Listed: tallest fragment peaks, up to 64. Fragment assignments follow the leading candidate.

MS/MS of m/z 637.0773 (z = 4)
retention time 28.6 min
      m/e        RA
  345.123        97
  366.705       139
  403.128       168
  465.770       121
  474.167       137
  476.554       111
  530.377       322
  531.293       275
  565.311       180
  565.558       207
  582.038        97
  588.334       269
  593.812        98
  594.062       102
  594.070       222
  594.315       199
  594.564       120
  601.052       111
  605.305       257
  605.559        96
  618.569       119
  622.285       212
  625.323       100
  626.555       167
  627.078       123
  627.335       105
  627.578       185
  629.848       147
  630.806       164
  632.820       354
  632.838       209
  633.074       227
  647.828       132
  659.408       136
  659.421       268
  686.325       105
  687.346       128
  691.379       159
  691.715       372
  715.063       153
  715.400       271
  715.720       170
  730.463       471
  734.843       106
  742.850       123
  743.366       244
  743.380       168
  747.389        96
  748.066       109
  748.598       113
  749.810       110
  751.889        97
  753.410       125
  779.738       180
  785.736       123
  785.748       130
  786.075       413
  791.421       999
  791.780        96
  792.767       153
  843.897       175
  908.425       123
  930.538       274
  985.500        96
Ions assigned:
791.421  y21+++
730.463  y6
691.715  y18+++ isotope
632.820  p-NH3++++
530.377  y4
531.293  y9++
930.538  y8
715.400  y19+++ isotope
659.421  y5
633.074  p-NH3++++ isotope
622.285  b11++
594.315  y21++++ 2nd isotope
843.897  b15++
403.128  b3
691.379  y18+++
715.063  y19+++
474.167  b4
742.850  b13++
908.425  b16++
465.770  y8++
594.564  y21++++ 3rd isotope
686.325  b12++
594.062  y21++++ isotope
593.812  y21++++
Potential peptides:
- (+42.01)-MDNAGKEREAVQLMAEAEKRVK 99%
Formula: C105H181N33O36S2
Calculated mass: 2544.2788 Da
Precursor error: +0.5 ppm
Bond coverage: 11 of 21
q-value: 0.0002
Protein: Beta-soluble NSF attachment protein (Napb, P28663)
Observed mass: 2544.280 Da

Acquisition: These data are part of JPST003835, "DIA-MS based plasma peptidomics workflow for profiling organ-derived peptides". The origin of the sample is Mus musculus. Sample details: material: cerebellum; extract: endogenous peptide extract. The peptides were measured without protease digestion. The mass spectrometer used for acquisition was timsTOF HT.